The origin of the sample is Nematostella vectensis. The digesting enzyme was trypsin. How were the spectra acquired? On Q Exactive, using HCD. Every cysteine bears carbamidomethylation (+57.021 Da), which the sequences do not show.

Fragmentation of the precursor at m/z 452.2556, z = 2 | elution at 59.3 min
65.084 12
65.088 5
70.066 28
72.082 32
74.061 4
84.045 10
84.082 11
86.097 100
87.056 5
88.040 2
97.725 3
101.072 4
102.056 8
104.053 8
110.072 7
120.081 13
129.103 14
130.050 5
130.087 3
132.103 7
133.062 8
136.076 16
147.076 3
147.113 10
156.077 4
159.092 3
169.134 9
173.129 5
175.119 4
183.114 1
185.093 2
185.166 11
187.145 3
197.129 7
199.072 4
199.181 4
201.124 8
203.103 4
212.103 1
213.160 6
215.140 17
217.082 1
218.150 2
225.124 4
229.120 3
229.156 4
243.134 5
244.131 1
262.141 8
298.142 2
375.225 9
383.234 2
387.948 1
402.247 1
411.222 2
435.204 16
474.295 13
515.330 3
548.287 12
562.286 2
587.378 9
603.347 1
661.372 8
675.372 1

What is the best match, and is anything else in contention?
ELLLGCAK [0.98]

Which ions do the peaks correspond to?
imm. L/I = 86.097, a2 = 215.140, y4 = 435.204, y1-H2O = 129.103, y5 = 548.287, imm. K-NH3 = 84.082, y1 = 147.113, imm. E-H2O = 84.045, a1 = 102.056, y2-NH3 = 201.124, y6 = 661.372, b2 = 243.134, b2-H2O = 225.124, y1-NH3 = 130.087, y2 = 218.150

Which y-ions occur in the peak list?
y1, y2, y4, y5 and y6.